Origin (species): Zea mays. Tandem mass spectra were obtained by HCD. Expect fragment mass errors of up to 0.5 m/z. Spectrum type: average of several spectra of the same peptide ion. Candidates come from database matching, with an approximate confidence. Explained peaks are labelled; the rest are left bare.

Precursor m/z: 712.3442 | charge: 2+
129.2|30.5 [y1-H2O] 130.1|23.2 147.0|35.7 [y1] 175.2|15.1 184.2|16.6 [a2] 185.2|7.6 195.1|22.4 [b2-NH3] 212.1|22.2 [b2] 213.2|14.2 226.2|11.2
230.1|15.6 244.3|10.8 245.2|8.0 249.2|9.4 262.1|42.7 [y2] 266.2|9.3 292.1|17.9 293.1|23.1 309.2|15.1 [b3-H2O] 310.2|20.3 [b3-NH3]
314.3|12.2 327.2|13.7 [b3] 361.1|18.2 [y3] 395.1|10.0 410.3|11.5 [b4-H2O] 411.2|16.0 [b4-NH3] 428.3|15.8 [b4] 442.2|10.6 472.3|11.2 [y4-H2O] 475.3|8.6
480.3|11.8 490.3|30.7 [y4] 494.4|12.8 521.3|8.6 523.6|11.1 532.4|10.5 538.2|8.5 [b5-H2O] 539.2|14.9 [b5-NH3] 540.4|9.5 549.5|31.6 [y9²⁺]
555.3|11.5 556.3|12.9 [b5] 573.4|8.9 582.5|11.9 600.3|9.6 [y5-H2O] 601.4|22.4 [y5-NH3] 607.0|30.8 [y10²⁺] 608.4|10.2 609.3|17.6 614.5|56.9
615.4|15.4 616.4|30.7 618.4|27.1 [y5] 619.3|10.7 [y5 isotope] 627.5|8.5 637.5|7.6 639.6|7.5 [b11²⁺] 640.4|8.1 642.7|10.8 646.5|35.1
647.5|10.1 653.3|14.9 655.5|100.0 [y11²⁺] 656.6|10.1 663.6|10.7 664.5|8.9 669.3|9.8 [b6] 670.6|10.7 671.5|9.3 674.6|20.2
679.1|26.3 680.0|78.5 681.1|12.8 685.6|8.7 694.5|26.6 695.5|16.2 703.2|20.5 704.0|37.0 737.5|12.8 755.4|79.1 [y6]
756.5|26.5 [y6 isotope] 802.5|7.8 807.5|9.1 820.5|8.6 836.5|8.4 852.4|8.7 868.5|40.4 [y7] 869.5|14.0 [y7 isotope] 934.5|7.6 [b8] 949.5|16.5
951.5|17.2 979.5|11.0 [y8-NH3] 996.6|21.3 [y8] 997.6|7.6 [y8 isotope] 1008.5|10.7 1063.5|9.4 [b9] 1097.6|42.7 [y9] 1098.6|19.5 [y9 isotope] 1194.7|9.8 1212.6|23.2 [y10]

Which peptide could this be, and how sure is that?
NPDTQIHQEVDK 99%

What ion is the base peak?
The ion at m/z 655.5 is y11²⁺, corresponding to the last 11 residues (PDTQIHQEVDK), charge 2+.

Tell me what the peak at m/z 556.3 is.
m/z 556.3: b5, the first 5 residues (NPDTQ), charge 1+.

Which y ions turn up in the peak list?
y1, y2, y3, y4, y5, y6, y7, y8, y9, y10 and y11.

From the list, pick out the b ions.
b2, b3, b4, b5, b6, b8, b9 and b11.